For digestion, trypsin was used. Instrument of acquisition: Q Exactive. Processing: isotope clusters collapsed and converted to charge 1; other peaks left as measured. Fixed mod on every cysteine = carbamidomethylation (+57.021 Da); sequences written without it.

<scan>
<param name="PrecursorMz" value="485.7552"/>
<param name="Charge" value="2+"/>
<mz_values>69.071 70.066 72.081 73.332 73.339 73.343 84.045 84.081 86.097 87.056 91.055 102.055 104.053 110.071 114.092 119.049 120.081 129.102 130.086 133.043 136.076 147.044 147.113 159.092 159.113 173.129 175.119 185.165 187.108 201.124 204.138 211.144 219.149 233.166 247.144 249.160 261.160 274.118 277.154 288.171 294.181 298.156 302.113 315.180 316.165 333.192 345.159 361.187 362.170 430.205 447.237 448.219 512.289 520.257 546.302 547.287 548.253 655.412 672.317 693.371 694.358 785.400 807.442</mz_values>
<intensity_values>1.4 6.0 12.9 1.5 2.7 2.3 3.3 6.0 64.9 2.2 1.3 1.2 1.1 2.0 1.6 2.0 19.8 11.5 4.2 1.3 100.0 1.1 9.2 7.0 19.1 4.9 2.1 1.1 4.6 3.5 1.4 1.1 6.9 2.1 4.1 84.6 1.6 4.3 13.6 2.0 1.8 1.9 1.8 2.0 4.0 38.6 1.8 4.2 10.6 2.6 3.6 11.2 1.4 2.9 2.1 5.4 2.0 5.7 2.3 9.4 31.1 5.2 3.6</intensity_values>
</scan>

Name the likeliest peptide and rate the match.
YIFVN[Deamidated]WK (99%)

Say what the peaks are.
{"Imm-V": 72.081, "Imm-K-NH3": 84.081, "Imm-L/I": 86.097, "Imm-F": 120.081, "y1-H2O": 129.102, "y1-NH3": 130.086, "Imm-Y": 136.076, "y1": 147.113, "Imm-W": 159.092, "int(FV-CO)": 219.149, "int(IF-CO)": 233.166, "int(FV)": 247.144, "a2": 249.160, "int(IF)": 261.160, "int(N[Deamidated]W-CO)": 274.118, "b2": 277.154, "int(N[Deamidated]W)": 302.113, "y2-H2O": 315.180, "y2-NH3": 316.165, "y2": 333.192, "int(FVN[Deamidated])": 362.170, "y3-H2O": 430.205, "y3": 448.219, "y4": 547.287, "int(FVN[Deamidated]W)": 548.253, "y5": 694.358, "y6": 807.442}

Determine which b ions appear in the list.
b2.

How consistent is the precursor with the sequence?
Compared with the calculated m/z (485.7553), the error amounts to -0.2 ppm.

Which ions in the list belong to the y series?
y1, y2, y3, y4, y5 and y6.

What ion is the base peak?
The ion Imm-Y accounts for m/z 136.076: the immonium ion of tyrosine.